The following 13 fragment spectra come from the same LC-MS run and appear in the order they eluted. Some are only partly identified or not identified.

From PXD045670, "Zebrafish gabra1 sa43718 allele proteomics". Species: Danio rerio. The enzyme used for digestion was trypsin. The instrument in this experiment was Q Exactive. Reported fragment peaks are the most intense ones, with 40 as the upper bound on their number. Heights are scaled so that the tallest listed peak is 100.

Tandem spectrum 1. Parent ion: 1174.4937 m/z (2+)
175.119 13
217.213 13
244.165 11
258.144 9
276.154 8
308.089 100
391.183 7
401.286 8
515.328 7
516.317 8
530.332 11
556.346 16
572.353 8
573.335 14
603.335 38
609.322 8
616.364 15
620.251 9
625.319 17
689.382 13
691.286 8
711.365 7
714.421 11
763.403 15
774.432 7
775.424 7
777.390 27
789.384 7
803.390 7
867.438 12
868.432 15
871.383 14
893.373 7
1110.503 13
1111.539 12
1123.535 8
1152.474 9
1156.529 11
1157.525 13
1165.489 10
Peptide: TPAENGETKADENNGEAGGDDEK
How sure: 0.60
Assignments: {"y2-H2O": 258.14, "y2": 276.15, "y3": 391.18, "y6": 620.25, "y7": 691.29, "b18++": 893.37, "p-H2O++": 1165.49}

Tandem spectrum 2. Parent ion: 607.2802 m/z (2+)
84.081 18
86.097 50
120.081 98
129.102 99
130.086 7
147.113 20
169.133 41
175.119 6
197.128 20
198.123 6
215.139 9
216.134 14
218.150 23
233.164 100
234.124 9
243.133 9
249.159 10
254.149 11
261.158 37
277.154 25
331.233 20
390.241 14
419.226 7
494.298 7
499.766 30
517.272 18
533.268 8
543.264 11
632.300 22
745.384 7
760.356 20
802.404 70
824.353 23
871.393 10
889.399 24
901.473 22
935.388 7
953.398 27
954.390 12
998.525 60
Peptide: FLEGSM[Oxidation]NSANK
How sure: 0.99
Assignments: {"imm K-NH3": 84.08, "imm L/I": 86.10, "imm F": 120.08, "y1-H2O": 129.10, "y1-NH3": 130.09, "y1": 147.11, "a2": 233.16, "b2": 261.16, "y4": 419.23, "y5": 533.27, "y8-CH4SO": 760.36, "y8": 824.35, "y9-CH4SO": 889.40, "b9-H2O": 935.39, "b9": 953.40}

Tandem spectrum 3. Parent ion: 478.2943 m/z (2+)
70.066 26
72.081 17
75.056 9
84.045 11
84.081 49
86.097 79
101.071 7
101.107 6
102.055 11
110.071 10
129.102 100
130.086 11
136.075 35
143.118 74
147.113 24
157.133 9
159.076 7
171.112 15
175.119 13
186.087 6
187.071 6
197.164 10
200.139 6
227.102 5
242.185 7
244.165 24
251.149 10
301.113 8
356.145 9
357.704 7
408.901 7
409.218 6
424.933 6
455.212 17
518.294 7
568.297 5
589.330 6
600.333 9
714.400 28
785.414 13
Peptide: KLPEEVIK
How sure: 0.90
Assignments: {"imm P": 70.07, "imm V": 72.08, "imm E-H2O": 84.05, "imm K-NH3": 84.08, "imm L/I": 86.10, "a1": 101.11, "imm E": 102.06, "y1-H2O": 129.10, "y1-NH3": 130.09, "y1": 147.11, "b2": 242.19, "internal PEE": 356.15, "y6++": 357.70, "internal PEEV": 455.21, "internal PEEVI": 568.30, "y5-NH3": 600.33, "y6": 714.40}

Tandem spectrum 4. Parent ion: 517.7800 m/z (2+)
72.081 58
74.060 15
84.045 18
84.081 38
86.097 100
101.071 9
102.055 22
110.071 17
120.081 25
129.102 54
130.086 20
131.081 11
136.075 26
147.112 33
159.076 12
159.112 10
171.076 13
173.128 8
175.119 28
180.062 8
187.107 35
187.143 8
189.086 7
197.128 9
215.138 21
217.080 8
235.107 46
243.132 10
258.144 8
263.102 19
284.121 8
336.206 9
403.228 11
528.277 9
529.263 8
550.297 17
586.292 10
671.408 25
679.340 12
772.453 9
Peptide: DFTPEGLKK
How sure: 0.90
Assignments: {"imm T": 74.06, "imm E-H2O": 84.05, "imm K-NH3": 84.08, "imm L/I": 86.10, "imm E": 102.06, "imm F": 120.08, "y1-H2O": 129.10, "y1-NH3": 130.09, "y1": 147.11, "a2": 235.11, "b2": 263.10, "internal PEG": 284.12, "y6++": 336.21, "y6": 671.41, "y7": 772.45}

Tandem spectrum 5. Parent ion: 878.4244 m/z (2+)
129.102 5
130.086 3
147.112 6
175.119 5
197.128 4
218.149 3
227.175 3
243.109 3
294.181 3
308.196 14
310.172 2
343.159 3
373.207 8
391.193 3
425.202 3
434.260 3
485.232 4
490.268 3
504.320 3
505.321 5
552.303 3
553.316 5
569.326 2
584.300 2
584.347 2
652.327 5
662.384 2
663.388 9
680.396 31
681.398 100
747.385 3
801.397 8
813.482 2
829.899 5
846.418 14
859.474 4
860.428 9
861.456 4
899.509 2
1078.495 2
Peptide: M[Oxidation]DENRFVAVTSSNAAK
How sure: 0.90
Assignments: {"y1-H2O": 129.10, "y1-NH3": 130.09, "y1": 147.11, "y2": 218.15, "y14++": 747.39, "p-CH4SO++": 846.42, "b9": 1078.50}

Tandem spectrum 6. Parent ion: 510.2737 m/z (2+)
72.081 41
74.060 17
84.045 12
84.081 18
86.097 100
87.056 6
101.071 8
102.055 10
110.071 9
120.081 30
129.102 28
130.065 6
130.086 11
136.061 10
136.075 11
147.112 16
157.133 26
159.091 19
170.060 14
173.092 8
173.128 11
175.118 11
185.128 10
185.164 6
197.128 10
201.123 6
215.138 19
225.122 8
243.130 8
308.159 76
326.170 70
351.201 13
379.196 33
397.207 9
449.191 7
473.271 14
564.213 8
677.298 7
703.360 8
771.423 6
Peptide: AIVM[Oxidation]EIEAK
How sure: 0.90
Assignments: {"imm V": 72.08, "imm E-H2O": 84.05, "imm K-NH3": 84.08, "imm L/I": 86.10, "imm E": 102.06, "y1-H2O": 129.10, "y1-NH3": 130.09, "y1": 147.11, "a2": 157.13, "b2": 185.13, "y2-NH3": 201.12, "y7-CH4SO": 771.42}

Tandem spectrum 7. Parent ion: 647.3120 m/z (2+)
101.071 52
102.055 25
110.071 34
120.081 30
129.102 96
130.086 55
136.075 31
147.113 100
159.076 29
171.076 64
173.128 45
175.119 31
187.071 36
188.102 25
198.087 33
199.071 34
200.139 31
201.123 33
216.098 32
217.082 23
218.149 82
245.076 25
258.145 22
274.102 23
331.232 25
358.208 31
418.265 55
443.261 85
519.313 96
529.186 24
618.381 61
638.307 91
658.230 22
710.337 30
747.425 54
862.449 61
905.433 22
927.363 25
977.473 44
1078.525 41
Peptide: QSTDDEVTSLAK
How sure: 0.99
Assignments: {"a1": 101.07, "imm E": 102.06, "y1-H2O": 129.10, "y1-NH3": 130.09, "y1": 147.11, "a2": 188.10, "b2-H2O": 198.09, "b2-NH3": 199.07, "y2-H2O": 200.14, "y2-NH3": 201.12, "b2": 216.10, "internal TD": 217.08, "y2": 218.15, "internal DE": 245.08, "y3": 331.23, "y4": 418.27, "y5": 519.31, "b5-H2O": 529.19, "y6": 618.38, "p-H2O++": 638.31, "b6-H2O": 658.23, "y7": 747.43, "y8": 862.45, "y9": 977.47, "y10": 1078.53}

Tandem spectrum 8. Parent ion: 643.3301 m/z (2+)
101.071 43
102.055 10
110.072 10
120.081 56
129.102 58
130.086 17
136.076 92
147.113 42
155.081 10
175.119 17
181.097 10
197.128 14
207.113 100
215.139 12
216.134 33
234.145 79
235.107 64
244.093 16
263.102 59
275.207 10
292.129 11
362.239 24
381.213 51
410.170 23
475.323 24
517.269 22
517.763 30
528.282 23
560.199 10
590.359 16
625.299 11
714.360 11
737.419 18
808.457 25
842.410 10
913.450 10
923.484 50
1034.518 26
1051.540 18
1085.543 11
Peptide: AYQDAFDISKK
How sure: 0.90
Assignments: {"imm Q": 101.07, "imm F": 120.08, "y1-H2O": 129.10, "y1-NH3": 130.09, "imm Y": 136.08, "y1": 147.11, "a2": 207.11, "internal SK": 216.13, "b2": 235.11, "internal QD": 244.09, "internal FD": 263.10, "y2": 275.21, "internal YQ": 292.13, "y3": 362.24, "y4": 475.32, "y9-H2O++": 517.27, "y9-NH3++": 517.76, "y6": 737.42, "y7": 808.46, "y8": 923.48, "y9-NH3": 1034.52, "y9": 1051.54}

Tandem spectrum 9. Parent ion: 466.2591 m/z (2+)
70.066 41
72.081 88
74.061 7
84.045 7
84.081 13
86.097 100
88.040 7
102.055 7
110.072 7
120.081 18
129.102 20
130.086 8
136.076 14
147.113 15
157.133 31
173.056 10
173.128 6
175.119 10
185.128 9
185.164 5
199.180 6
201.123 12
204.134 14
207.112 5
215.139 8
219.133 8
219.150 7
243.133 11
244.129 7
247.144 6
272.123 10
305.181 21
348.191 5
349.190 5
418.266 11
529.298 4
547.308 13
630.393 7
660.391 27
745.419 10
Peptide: DGVLEITGK
How sure: 0.99
Assignments: {"imm V": 72.08, "imm T": 74.06, "imm E-H2O": 84.05, "imm K-NH3": 84.08, "imm L/I": 86.10, "a1": 88.04, "imm E": 102.06, "y1-H2O": 129.10, "y1-NH3": 130.09, "y1": 147.11, "b2": 173.06, "y4-NH3++": 201.12, "y2": 204.13, "internal IT": 215.14, "internal LE": 243.13, "a3": 244.13, "b3": 272.12, "y3": 305.18, "y4": 418.27, "y5-H2O": 529.30, "y5": 547.31, "y6": 660.39}

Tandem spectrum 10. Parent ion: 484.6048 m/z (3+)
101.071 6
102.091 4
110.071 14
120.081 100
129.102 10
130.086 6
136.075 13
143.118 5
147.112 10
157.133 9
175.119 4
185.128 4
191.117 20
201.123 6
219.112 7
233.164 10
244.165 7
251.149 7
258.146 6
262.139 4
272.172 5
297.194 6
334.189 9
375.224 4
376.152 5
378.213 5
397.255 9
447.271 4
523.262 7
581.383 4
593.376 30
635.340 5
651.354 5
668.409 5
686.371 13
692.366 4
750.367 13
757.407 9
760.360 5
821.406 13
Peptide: LFQEANGVPVHLK
How sure: 0.90
Assignments: {"imm Q": 101.07, "imm H": 110.07, "imm F": 120.08, "y1-H2O": 129.10, "y1-NH3": 130.09, "y1": 147.11, "a2": 233.16, "internal HL": 251.15, "y5++": 297.19, "internal PVH": 334.19, "y3": 397.26, "internal PVHL": 447.27, "y5": 593.38, "b7": 760.36}

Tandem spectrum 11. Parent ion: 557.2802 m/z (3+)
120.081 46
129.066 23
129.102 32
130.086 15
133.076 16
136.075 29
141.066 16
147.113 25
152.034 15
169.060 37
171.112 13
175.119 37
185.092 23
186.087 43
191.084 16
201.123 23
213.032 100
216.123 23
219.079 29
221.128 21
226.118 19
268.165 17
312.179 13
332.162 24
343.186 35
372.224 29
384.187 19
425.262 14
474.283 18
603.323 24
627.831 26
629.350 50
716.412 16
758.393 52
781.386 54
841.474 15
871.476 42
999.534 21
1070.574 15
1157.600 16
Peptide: GQETPSAQLEGFLHR
How sure: 0.99
Assignments: {"imm F": 120.08, "b2-NH3": 169.06, "y1": 175.12, "b2": 186.09, "y2": 312.18, "internal PSAQ": 384.19, "y3": 425.26, "y11++": 627.83, "y5": 629.35, "y6": 758.39, "y7": 871.48, "y8": 999.53, "y9": 1070.57, "y10": 1157.60}

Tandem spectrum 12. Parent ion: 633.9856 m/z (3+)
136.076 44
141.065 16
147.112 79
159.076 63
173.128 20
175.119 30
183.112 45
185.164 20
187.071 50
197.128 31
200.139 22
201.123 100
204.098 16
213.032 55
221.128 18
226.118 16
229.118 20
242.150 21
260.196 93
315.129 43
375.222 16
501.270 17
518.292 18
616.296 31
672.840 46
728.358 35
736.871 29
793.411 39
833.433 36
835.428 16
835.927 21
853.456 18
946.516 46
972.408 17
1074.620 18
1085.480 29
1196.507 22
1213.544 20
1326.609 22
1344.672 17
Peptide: DAQLQLDDALRGNDDLK
How sure: 0.99
Assignments: {"y1": 147.11, "a2": 159.08, "b2": 187.07, "internal LD-CO": 201.12, "internal LD": 229.12, "internal QL": 242.15, "y2": 260.20, "b3": 315.13, "y3": 375.22, "y9++": 501.27, "y11++": 616.30, "y12++": 672.84, "y13-NH3++": 728.36, "y13++": 736.87, "y14++": 793.41, "y12": 1344.67}

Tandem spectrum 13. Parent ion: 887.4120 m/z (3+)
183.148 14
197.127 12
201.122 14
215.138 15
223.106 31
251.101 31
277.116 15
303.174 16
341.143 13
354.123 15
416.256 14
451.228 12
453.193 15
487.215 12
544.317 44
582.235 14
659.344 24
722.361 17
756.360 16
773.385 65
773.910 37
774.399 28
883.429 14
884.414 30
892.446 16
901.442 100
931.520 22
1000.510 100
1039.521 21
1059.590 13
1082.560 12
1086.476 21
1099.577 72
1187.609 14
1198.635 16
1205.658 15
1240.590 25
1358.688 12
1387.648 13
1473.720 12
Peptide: SYFEQFGNLTDC[Carbamidomethyl]VVVQNDQLQR
How sure: 0.90
Assignments: {"internal LT-H2O": 197.13, "internal LT": 215.14, "a2": 223.11, "b2": 251.10, "internal FE": 277.12, "y2": 303.17, "y3": 416.26, "y7++": 451.23, "y4": 544.32, "y5": 659.34, "y6-NH3": 756.36, "y6": 773.39, "y7-H2O": 883.43, "y7-NH3": 884.41, "y15-H2O++": 892.45, "y7": 901.44, "y8": 1000.51, "y9-NH3": 1082.56, "b9": 1086.48, "y9": 1099.58, "y10": 1198.64, "y11": 1358.69, "y12": 1473.72}